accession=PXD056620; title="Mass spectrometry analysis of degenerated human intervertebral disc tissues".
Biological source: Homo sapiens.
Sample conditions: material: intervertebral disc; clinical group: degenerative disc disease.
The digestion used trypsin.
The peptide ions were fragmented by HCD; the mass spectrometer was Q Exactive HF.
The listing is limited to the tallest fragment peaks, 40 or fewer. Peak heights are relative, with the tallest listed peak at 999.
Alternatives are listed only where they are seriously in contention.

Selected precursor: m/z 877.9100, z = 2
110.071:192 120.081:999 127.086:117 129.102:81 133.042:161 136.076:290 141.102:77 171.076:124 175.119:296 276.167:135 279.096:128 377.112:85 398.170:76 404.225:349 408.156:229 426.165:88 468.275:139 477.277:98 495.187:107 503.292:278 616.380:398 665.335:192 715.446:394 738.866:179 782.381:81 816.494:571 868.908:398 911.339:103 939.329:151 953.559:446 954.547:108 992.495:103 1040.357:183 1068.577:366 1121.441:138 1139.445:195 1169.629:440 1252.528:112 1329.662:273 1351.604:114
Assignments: 175.12 = y1 +R, 276.17 = y2 +T, 404.23 = y3 +Q, 503.29 = y4 +V, 616.38 = y5 +L, 715.45 = y6 +V, 816.49 = y7 +T, 953.56 = y8 +H, 477.28 = y8++, 1068.58 = y9 +D, 1169.63 = y10 +T, 1329.66 = y11 +C[Carbamidomethyl], 665.34 = y11++, 738.87 = y12++ +F, 782.38 = y13++ +S, 279.10 = b2 +[Formyl]-YS, 426.17 = b3 +F, 939.33 = b7, 1139.45 = b9 +TV, 1252.53 = b10 +L, 1351.60 = b11 +V, 468.28 = y8-H2O++, 408.16 = b3-H2O, 1121.44 = b9-H2O, 398.17 = a3, 911.34 = a7, 868.91 = precursor-H2O++, 377.11 = int C[Carbamidomethyl]TD, 110.07 = immonium H, 120.08 = immonium F, 133.04 = immonium C(cam), 136.08 = immonium Y
Assignment: [Formyl]-YSFC[Carbamidomethyl]TDHTVLVQTR (0.80); else something unlisted (0.20)
Measured neutral mass: 1753.805 Da